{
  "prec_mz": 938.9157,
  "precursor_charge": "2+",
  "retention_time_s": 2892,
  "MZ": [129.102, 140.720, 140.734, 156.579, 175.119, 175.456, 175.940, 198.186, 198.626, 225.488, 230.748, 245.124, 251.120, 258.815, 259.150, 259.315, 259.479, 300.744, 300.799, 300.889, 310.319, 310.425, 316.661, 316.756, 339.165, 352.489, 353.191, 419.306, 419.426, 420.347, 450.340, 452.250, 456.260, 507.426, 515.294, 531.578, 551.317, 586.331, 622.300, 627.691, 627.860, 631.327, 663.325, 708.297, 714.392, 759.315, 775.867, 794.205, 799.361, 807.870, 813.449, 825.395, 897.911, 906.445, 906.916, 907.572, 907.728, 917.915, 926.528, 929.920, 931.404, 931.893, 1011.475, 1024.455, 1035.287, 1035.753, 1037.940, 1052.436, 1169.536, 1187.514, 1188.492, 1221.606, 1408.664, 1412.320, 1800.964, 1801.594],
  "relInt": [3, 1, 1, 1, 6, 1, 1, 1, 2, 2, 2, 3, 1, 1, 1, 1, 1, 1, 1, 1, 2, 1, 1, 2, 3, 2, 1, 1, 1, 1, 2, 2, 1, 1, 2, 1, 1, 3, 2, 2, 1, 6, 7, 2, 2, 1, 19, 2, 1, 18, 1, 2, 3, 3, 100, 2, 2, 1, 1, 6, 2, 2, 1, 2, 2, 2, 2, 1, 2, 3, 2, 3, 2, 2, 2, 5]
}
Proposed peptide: FDSSDRSAWYM[Oxidation]GPVSR [90%]
Modifications: oxidation on M11 | Chemical formula: C81H117N23O27S | Calculated monoisotopic mass: 1875.8210 Da | Mass error: -2.2 ppm | Intensity explained: 63% | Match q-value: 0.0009 | Protein match: Crk-like protein (CRKL, P46109) | Residues whose order the peaks leave open: F1-D2, S3-D5, S7-A8, Y10-M11, G12-S15
Identified fragments: {"175.12": "y1", "245.12": "y2-NH3", "515.29": "y5", "631.33": "y11-CH4SO^2", "663.33": "y11^2", "708.30": "b6", "775.87": "y14-CH4SO^2", "799.36": "y14-NH3^2", "807.87": "y14^2", "825.40": "y7", "906.92": "parent-CH4SO^2", "929.92": "parent-H2O^2", "1011.48": "y8", "1024.46": "a9", "1052.44": "b9", "1169.54": "y10"}

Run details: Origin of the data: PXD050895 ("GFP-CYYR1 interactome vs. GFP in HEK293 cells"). The biological material was derived from Homo sapiens. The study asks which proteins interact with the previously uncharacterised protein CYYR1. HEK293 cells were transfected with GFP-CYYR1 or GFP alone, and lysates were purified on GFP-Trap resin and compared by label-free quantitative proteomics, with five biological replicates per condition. Conditions of this sample: strain: HEK293; material: cell lysate; extract: GFP-Trap affinity pull-down. Cleavage enzyme: trypsin. Instrument: Q Exactive HF-X, HCD.